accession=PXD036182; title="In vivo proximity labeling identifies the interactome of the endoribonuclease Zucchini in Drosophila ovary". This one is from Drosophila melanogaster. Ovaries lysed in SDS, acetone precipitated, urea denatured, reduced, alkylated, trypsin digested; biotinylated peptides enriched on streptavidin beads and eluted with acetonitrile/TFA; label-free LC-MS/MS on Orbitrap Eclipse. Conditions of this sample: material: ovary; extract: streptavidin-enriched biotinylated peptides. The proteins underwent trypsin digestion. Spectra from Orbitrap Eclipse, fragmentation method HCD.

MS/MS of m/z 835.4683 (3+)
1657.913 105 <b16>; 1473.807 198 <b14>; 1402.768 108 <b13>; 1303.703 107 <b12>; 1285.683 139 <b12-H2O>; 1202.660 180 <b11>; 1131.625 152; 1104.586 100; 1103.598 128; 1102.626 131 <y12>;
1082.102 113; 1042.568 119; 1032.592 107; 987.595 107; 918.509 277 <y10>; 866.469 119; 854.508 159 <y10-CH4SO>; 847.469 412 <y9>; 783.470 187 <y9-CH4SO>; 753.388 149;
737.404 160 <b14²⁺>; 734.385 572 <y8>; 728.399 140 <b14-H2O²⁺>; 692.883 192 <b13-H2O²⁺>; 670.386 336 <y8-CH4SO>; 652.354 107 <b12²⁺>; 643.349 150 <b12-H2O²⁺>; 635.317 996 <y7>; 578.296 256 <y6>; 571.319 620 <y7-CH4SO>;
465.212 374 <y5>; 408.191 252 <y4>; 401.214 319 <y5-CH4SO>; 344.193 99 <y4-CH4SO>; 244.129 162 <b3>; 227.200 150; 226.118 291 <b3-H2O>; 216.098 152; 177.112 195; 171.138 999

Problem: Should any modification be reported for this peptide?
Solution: Yes; oxidation on M23.

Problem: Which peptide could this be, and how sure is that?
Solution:
1. GSVVDNVLYRVTVALALVGIGGM[Oxidation]GK (99%)